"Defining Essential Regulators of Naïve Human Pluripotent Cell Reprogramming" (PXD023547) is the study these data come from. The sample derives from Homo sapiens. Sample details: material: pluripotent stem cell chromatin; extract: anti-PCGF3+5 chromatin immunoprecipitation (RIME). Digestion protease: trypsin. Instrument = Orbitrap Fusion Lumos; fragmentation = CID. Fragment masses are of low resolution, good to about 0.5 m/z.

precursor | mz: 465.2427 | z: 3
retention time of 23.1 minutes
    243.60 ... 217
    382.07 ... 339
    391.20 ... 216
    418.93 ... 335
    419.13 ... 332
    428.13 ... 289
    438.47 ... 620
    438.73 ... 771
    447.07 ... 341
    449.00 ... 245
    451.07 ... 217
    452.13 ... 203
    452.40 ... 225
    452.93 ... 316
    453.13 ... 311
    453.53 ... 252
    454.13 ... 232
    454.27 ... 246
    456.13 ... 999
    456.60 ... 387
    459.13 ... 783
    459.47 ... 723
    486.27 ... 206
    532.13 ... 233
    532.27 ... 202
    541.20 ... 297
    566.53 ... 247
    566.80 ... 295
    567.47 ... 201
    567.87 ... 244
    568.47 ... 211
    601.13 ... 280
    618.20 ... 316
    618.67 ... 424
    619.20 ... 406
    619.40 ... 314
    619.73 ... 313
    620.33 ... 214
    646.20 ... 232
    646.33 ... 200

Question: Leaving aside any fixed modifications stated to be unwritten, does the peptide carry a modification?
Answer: Yes: a TMTpro tag on the N-terminus.

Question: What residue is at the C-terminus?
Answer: R = arginine.

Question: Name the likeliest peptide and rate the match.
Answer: (tmtpro)-VGANFDHSSR
Confidence in the match: probable, 95%
Next best: none

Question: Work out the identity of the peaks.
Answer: {"y4": 486.27, "y5": 601.13, "b3": 532.27, "b4": 646.20, "b8(2+)": 566.80, "precursor-H2O(3+)": 459.47}